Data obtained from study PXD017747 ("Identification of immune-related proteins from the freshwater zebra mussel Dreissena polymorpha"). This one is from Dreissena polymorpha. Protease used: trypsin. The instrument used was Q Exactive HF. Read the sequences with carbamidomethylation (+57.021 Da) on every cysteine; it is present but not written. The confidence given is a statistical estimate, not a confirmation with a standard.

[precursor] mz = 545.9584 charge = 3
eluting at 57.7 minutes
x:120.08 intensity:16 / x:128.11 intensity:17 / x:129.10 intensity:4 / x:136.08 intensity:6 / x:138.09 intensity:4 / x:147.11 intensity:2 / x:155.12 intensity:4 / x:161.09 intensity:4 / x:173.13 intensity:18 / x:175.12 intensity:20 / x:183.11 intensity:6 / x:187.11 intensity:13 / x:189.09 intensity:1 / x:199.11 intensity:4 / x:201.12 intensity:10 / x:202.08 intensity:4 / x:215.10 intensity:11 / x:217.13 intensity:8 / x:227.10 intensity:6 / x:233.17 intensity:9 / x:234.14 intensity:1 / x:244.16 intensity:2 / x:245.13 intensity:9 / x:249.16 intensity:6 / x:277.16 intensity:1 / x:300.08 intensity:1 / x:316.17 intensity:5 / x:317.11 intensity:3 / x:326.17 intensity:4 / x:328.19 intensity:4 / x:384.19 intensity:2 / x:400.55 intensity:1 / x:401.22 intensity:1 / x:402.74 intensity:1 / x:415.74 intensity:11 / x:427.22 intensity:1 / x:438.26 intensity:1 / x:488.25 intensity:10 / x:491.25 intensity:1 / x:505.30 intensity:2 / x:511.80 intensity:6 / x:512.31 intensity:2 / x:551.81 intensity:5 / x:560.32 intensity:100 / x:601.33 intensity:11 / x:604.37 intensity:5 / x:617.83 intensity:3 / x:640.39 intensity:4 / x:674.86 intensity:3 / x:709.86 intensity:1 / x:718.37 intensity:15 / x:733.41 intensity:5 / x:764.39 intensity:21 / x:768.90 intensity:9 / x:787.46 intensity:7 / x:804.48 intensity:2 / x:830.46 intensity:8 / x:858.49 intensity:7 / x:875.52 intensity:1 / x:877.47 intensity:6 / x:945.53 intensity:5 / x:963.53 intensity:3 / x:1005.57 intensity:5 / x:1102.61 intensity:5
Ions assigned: 175.12 y1 +R, 804.48 y6, 402.74 y6 2+, 875.52 y7 +A, 438.26 y7 2+, 511.80 y8 2+ +F, 560.32 y9 2+ +P, 617.83 y10 2+ +D, 674.86 y11 2+ +N, 718.37 y12 2+ +S, 768.90 y13 2+ +T, 201.12 b2 +VT, 640.39 y5-NH3, 787.46 y6-NH3, 858.49 y7-NH3, 1005.57 y8-NH3, 1102.61 y9-NH3, 551.81 y9-NH3 2+, 709.86 y12-NH3 2+, 183.11 b2-H2O, 384.19 b4-H2O, 173.13 a2, 161.09 int. TS-CO, 189.09 int. TS, 202.08 int. SN, 217.13 int. PF-CO, 245.13 int. PF, 316.17 int. PFA, 120.08 F immonium
Call: VTSNDPFAFQVVRR
Confidence: 0.99
Mods: none | Theoretical neutral mass: 1634.8529 Da | Matched intensity: 59% | Source protein: Maltase (DPMN_083432, A0A9D3Y8W0) | Position in protein: 1146-1159 | Protein's organism: Dreissena polymorpha | Order taken from the database: F9-R13